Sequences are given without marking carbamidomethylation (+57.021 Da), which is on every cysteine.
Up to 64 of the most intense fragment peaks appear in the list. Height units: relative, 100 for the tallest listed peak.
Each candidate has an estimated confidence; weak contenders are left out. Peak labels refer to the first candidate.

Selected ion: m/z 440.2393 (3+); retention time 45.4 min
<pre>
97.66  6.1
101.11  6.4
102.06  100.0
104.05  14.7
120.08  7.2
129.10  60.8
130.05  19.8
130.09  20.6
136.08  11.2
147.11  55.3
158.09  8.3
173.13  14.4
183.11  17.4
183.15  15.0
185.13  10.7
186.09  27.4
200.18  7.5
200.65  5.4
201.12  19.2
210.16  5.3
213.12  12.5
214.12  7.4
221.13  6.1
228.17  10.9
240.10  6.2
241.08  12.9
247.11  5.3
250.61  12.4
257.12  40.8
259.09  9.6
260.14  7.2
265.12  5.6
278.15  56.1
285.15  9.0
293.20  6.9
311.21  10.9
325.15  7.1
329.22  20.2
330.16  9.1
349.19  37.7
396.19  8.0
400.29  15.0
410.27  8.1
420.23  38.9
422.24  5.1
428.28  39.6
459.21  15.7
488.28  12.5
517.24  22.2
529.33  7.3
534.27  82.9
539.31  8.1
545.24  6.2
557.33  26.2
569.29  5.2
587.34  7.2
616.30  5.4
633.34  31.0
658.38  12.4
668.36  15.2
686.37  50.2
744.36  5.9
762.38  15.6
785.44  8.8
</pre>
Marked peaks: 101.11 [a1] | 102.06 [imm E] | 104.05 [imm M] | 129.10 [y1-H2O] | 130.09 [y1-NH3] | 147.11 [y1] | 158.09 [int. NA-CO] | 173.13 [int. VT-CO] | 183.11 [int. VT-H2O] | 186.09 [int. NA] | 200.18 [a2] | 201.12 [int. VT] | 210.16 [b2-H2O] | 214.12 [int. VN] | 228.17 [b2] | 241.08 [int. EE-H2O] | 257.12 [int. NAA] | 259.09 [int. EE] | 260.14 [y2-H2O] | 278.15 [y2] | 285.15 [int. VNA] | 311.21 [b3-H2O] | 329.22 [b3] | 330.16 [int. TVE] | 349.19 [y3] | 400.29 [a4] | 410.27 [b4-H2O] | 420.23 [y4] | 428.28 [b4] | 459.21 [int. TVEE] | 517.24 [y5-NH3] | 529.33 [a5] | 534.27 [y5] | 539.31 [b5-H2O] | 557.33 [b5] | 633.34 [y6] | 658.38 [a6] | 668.36 [b6-H2O] | 686.37 [b6] | 744.36 [y7-H2O] | 762.38 [y7] | 785.44 [b7]
Peptide call: KVTVEEVNAAMK
Assignment confidence: high, 99%
Runners-up: -
PTMs: none | Elemental formula: C56H99N15O19S | Calculated mass: 1317.6962 Da | Precursor error: -0.1 ppm | Matched intensity: 84% | Bonds covered: 10 of 11 | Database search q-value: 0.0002

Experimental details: Enzyme: trypsin. Acquired on Q Exactive Plus with HCD.